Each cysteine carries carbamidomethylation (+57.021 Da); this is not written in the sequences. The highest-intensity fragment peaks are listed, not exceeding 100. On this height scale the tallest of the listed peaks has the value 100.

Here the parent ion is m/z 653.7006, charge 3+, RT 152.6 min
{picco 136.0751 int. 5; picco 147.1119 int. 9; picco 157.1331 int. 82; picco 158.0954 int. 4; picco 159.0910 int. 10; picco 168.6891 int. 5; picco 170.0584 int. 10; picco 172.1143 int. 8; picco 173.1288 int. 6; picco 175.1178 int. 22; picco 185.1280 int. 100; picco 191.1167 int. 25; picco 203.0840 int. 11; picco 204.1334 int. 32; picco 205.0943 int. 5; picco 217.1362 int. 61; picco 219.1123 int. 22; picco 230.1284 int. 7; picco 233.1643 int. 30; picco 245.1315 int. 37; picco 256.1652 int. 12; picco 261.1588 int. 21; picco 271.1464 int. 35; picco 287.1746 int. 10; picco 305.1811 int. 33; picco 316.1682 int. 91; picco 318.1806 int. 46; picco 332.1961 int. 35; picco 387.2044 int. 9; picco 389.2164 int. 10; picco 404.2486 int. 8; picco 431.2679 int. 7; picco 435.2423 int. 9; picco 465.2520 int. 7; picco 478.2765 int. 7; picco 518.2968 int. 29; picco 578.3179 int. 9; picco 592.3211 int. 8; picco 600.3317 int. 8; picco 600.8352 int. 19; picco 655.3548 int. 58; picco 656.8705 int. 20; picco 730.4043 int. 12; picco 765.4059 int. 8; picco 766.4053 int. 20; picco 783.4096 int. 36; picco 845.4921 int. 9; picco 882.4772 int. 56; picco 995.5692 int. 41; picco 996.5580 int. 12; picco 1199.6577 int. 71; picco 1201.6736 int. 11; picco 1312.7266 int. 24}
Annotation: 185.13 b2, 316.17 b3, 157.13 a2, 1199.66 y11, 217.14 int ML-CO, 655.35 y6, 882.48 y8, 318.18 int FLG, 995.57 y9, 245.13 int ML, 783.41 y7, 332.20 int LAF, 305.18 y3, 204.13 y2, 233.16 int FL-CO, 518.30 y5, 191.12 int AF-CO, 1312.73 y12, 219.11 int AF, 261.16 int FL, 656.87 y12 2+, 730.40 y13 2+, 203.08 int AM, 389.22 int AFLG, 287.17 y3-H2O, 147.11 y1, 387.20 int AMLA, 765.41 y7-H2O, 600.33 y11 2+, 404.25 y4, 465.25 int FLGF, 478.28 int IVQH
Sequence: LAMLAFLGFIVQHNVTGK, firm
Molecular formula: C92H147N23O22S; Calculated mass: 1958.0812 Da; Error: -0.6 ppm; Cleavages seen: 14 of 17; Measured neutral mass: 1958.080 Da; Order taken from the database: L1-A2, L4-A5, G8-F9

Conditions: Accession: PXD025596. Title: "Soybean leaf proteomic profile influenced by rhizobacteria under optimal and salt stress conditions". The analysed material came from Glycine max. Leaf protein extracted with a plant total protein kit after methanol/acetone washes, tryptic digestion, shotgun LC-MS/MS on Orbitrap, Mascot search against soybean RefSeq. The sample: material: leaf; setting: growth chamber, vermiculite; time: 28 days after planting. Peptides were produced with trypsin as the protease. What were the spectra measured on? Q Exactive HF.